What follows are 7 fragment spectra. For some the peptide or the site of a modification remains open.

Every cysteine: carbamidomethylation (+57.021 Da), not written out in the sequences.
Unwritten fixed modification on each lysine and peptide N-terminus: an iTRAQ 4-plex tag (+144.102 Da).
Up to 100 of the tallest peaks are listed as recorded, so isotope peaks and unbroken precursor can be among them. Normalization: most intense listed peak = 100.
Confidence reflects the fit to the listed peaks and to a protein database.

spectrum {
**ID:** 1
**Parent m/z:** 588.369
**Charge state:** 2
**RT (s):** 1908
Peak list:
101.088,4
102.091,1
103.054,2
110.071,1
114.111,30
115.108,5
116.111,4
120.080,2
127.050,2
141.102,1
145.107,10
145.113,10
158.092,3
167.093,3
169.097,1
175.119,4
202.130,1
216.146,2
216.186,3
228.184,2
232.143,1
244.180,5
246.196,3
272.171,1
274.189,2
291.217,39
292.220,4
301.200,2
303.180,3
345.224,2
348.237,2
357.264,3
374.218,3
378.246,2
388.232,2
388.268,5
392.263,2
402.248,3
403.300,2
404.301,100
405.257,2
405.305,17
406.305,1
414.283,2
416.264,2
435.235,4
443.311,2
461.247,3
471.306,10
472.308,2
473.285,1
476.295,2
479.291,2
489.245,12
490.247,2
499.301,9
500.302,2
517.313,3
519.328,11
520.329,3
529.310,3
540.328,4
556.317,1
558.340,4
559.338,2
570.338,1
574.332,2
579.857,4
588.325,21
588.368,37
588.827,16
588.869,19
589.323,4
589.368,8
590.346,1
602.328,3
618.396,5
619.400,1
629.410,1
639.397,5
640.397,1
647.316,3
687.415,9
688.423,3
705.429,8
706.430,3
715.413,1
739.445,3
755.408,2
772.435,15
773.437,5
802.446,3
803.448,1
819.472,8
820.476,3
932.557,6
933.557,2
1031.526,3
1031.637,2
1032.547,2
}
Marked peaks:
291.217: y1
404.301: y2
519.328: y3
618.396: y4
705.429: y5
819.472: y6
932.557: y7
244.180: b1
357.264: b2
471.306: b3
558.340: b4
772.435: b6
274.189: y1-NH3
687.415: y5-H2O
802.446: y6-NH3
540.328: b4-H2O
639.397: b5-H2O
755.408: b6-NH3
216.186: a1
443.311: a3
579.857: precursor-NH3 2+
588.368: precursor 2+
114.111: reporter ion
115.108: reporter ion
116.111: reporter ion
292.220: y1 13C
405.305: y2 13C
406.305: y2 13C2
472.308: b3 13C
520.329: y3 13C
588.869: precursor 2+ 13C
589.368: precursor 2+ 13C2
619.400: y4 13C
640.397: b5-H2O 13C
688.423: y5-H2O 13C
706.430: y5 13C
773.437: b6 13C
803.448: y6-NH3 13C
820.476: y6 13C
933.557: y7 13C
Candidates:
* VINSVDIK	0.99

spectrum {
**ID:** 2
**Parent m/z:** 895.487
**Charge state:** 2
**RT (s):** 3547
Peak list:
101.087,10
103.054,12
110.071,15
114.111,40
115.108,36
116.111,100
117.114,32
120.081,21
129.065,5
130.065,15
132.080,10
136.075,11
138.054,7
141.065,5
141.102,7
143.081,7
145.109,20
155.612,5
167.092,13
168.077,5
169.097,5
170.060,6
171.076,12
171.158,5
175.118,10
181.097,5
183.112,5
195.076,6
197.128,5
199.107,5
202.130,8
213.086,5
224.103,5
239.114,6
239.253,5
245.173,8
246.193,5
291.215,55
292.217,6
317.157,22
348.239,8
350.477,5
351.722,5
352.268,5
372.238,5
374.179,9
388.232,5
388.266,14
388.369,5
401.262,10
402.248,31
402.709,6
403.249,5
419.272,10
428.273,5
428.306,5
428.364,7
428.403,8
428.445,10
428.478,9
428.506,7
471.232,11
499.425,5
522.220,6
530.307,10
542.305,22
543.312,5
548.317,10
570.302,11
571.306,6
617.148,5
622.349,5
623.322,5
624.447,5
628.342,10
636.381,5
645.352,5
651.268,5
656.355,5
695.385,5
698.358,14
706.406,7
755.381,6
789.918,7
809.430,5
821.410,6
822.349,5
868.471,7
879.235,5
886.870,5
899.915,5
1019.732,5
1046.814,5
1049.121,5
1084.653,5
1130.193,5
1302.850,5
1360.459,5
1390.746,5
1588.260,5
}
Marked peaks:
291.215: y1
419.272: y2
548.317: y3
695.385: y4
809.430: y5
202.130: b1
317.157: b2
374.179: b3
471.232: b4
570.302: b5
698.358: b6
755.381: b7
868.471: b8
401.262: y2-H2O
402.248: y2-NH3
530.307: y3-H2O
542.305: a5
120.081: imm F
145.109: intact tag
114.111: reporter ion
115.108: reporter ion
116.111: reporter ion
117.114: reporter ion
292.217: y1 13C
403.249: y2-NH3 13C
543.312: a5 13C
571.306: b5 13C
Candidates:
* GDGPVQGIINFEQK	0.99

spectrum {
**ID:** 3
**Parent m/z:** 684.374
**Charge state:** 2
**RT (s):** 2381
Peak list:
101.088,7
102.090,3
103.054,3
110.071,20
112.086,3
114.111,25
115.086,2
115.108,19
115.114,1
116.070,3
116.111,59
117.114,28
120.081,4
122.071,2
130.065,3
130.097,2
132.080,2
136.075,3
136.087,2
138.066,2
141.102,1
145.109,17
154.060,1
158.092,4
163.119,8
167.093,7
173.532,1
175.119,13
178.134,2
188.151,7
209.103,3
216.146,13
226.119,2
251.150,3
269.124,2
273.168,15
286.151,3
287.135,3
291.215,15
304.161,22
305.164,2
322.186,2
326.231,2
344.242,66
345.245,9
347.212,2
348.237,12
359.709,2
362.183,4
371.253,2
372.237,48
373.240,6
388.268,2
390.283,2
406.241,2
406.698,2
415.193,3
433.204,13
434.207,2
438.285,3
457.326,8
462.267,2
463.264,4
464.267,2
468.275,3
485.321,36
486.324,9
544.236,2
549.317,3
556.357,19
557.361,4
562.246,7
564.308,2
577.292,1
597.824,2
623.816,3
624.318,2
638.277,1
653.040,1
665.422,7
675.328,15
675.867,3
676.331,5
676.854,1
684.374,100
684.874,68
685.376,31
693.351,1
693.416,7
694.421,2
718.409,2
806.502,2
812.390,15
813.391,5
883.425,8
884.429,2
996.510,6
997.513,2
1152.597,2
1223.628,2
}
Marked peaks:
175.119: y1
304.161: y2
433.204: y3
562.246: y4
675.328: y5
812.390: y6
406.698: y6 2+
883.425: y7
996.510: y8
1152.597: y10
216.146: b1
273.168: b2
372.237: b3
485.321: b4
556.357: b5
693.416: b6
347.212: b6 2+
806.502: b7
468.275: b8 2+
158.092: y1-NH3
286.151: y2-H2O
287.135: y2-NH3
415.193: y3-H2O
544.236: y4-H2O
188.151: a1
344.242: a3
457.326: a4
665.422: a6
684.374: precursor 2+
209.103: internal-AH
251.150: internal-HL
322.186: internal-LAH
110.071: imm H
112.086: imm R-NH3
145.109: intact tag
114.111: reporter ion
115.108: reporter ion
115.114: reporter ion
116.111: reporter ion
117.114: reporter ion
305.164: y2 13C
345.245: a3 13C
373.240: b3 13C
434.207: y3 13C
486.324: b4 13C
557.361: b5 13C
676.331: y5 13C
684.874: precursor 2+ 13C
685.376: precursor 2+ 13C2
694.421: b6 13C
813.391: y6 13C
884.429: y7 13C
997.513: y8 13C
Candidates:
* AGVLAHLEEER	0.99

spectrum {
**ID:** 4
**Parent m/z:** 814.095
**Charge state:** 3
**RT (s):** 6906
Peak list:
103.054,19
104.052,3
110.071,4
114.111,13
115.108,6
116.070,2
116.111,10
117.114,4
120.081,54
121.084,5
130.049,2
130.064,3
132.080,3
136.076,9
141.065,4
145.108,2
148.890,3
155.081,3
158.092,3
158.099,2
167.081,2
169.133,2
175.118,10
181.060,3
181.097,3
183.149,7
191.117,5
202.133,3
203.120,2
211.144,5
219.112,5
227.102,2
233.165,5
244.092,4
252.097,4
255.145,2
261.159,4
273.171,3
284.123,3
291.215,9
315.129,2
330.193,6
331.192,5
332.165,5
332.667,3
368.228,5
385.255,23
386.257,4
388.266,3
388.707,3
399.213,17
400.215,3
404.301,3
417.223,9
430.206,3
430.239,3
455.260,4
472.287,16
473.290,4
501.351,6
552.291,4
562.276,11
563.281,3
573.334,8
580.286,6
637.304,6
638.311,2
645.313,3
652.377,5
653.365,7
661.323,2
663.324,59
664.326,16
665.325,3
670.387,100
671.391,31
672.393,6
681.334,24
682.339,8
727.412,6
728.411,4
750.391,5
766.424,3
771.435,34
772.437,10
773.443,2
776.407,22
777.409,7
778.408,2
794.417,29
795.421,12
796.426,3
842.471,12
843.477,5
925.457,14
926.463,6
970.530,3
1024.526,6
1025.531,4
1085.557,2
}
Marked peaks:
175.118: y1
385.255: y3
472.287: y4
573.334: y5
670.387: y6
771.435: y7
842.471: y8
970.530: y9
1085.557: y10
202.133: b1
273.171: b2
330.193: b3
417.223: b4
580.286: b5
681.334: b6
794.417: b7
925.457: b8
1024.526: b9
158.092: y1-NH3
368.228: y3-NH3
455.260: y4-NH3
652.377: y6-H2O
653.365: y6-NH3
399.213: b4-H2O
562.276: b5-H2O
663.324: b6-H2O
776.407: b7-H2O
552.291: a5
766.424: a7
183.149: internal-PI-CO
191.117: internal-FA-CO
211.144: internal-PI
219.112: internal-FA
233.165: internal-LF-CO
244.092: internal-DQ
261.159: internal-LF
315.129: internal-ADQ
104.052: imm M
120.081: imm F
136.076: imm Y
145.108: intact tag
114.111: reporter ion
115.108: reporter ion
116.111: reporter ion
117.114: reporter ion
121.084: imm F 13C
386.257: y3 13C
400.215: b4-H2O 13C
473.290: y4 13C
563.281: b5-H2O 13C
664.326: b6-H2O 13C
665.325: b6-H2O 13C2
671.391: y6 13C
672.393: y6 13C2
682.339: b6 13C
772.437: y7 13C
773.443: y7 13C2
777.409: b7-H2O 13C
778.408: b7-H2O 13C2
795.421: b7 13C
796.426: b7 13C2
843.477: y8 13C
926.463: b8 13C
1025.531: b9 13C
Candidates:
* GAGSYTIMVLFADQATPTSPIR	0.99

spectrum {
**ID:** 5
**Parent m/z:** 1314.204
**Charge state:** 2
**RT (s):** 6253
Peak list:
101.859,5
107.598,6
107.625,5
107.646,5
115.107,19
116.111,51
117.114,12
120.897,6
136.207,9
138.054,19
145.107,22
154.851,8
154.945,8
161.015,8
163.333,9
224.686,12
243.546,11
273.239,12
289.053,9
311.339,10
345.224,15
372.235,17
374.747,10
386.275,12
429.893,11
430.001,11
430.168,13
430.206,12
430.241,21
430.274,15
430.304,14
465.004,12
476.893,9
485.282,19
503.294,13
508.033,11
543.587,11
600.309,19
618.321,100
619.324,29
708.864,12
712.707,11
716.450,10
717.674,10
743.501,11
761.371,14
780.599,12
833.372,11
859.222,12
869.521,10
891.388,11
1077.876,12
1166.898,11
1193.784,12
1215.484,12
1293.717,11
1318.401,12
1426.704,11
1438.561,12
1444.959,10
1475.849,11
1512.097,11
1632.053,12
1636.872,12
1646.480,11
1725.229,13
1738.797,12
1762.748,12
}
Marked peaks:
869.521: y9
345.224: b2
503.294: b4
618.321: b5
485.282: b4-H2O
600.309: b5-H2O
115.107: reporter ion
116.111: reporter ion
117.114: reporter ion
619.324: b5 13C
Candidates:
* VTASDPLDTLGSEGALSPGGVASLLR	0.60
* another sequence or form	0.40

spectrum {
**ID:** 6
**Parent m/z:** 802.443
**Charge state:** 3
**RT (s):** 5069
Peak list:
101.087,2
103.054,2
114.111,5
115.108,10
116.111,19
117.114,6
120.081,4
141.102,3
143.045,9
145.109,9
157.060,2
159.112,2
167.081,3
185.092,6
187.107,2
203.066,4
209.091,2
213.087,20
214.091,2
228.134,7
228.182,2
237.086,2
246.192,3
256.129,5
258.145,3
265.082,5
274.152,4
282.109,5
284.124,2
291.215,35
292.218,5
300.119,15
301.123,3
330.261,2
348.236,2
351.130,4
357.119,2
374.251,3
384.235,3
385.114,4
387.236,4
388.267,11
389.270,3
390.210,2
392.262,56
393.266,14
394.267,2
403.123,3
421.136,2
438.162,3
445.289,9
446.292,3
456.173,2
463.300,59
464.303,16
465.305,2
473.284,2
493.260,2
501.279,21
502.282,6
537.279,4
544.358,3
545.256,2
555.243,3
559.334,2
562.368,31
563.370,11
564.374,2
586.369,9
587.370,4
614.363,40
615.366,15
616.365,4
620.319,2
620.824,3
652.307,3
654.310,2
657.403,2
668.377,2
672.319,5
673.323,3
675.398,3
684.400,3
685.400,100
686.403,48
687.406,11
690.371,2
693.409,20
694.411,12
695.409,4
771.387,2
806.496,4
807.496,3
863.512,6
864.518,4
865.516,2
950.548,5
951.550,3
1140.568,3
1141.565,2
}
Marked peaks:
291.215: y1
392.262: y2
463.300: y3
562.368: y4
693.409: y5
806.496: y6
863.512: y7
950.548: y8
274.152: b1
387.236: b2
501.279: b3
614.363: b4
685.400: b5
374.251: y2-H2O
445.289: y3-H2O
544.358: y4-H2O
675.398: y5-H2O
668.377: b5-NH3
1140.568: b10-H2O
473.284: a3
586.369: a4
657.403: a5
159.112: internal-SV-CO
185.092: internal-PD-CO
187.107: internal-SV
203.066: internal-DS
213.087: internal-PD
228.134: internal-IN
258.145: internal-SGL
282.109: internal-PDS-H2O
284.124: internal-APD
300.119: internal-PDS
145.109: intact tag
114.111: reporter ion
115.108: reporter ion
116.111: reporter ion
117.114: reporter ion
214.091: internal-PD 13C
292.218: y1 13C
301.123: internal-PDS 13C
393.266: y2 13C
394.267: y2 13C2
446.292: y3-H2O 13C
464.303: y3 13C
465.305: y3 13C2
502.282: b3 13C
563.370: y4 13C
564.374: y4 13C2
587.370: a4 13C
615.366: b4 13C
616.365: b4 13C2
686.403: b5 13C
687.406: b5 13C2
694.411: y5 13C
695.409: y5 13C2
807.496: y6 13C
864.518: y7 13C
865.516: y7 13C2
951.550: y8 13C
1141.565: b10-H2O 13C
Candidates:
* EINLAPDSSSVVVSGLMVATK	0.99

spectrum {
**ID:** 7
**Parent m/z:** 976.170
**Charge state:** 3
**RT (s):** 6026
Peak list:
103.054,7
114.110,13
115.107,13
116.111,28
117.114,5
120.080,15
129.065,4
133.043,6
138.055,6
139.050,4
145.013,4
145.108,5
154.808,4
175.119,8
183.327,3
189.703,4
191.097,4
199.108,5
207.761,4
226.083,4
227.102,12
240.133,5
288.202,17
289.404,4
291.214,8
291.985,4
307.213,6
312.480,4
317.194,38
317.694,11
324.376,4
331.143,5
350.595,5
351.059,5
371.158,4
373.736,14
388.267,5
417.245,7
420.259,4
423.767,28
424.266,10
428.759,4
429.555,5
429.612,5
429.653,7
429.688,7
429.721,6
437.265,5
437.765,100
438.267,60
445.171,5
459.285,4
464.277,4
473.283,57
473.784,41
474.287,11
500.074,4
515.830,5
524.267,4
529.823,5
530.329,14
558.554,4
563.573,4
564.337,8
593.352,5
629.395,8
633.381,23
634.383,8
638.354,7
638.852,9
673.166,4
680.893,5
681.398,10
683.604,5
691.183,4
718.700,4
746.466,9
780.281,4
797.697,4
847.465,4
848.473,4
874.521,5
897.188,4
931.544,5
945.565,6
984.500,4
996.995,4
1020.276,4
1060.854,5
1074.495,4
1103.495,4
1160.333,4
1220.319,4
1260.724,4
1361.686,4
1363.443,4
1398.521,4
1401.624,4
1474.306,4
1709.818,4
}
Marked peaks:
175.119: y1
288.202: y2
417.245: y3
530.329: y4
629.395: y5
847.465: y7
633.381: b3
317.194: b3 2+
746.466: b4
373.736: b4 2+
874.521: b5
437.765: b5 2+
945.565: b6
473.283: b6 2+
529.823: b7 2+
638.354: b9 2+
996.995: b15 2+
428.759: b5-H2O 2+
464.277: b6-H2O 2+
331.143: internal-ICG
133.043: imm C(cam)
145.108: intact tag
114.110: reporter ion
115.107: reporter ion
116.111: reporter ion
117.114: reporter ion
317.694: b3 2+ 13C
438.267: b5 2+ 13C
473.784: b6 2+ 13C
474.287: b6 2+ 13C2
634.383: b3 13C
638.852: b9 2+ 13C
Candidates:
* TKDLQAICGISCDELSSMVLELR	0.99

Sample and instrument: Species of origin: Homo sapiens. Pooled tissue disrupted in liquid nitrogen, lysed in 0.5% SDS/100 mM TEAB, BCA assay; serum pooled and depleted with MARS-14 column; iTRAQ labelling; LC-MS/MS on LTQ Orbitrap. The sample: material: brain vessel tissue; groups in itraq mix: control and three intracranial aneurysm subgroups (pooled). Peptides were produced with trypsin as the protease. Setup: LTQ Orbitrap, HCD.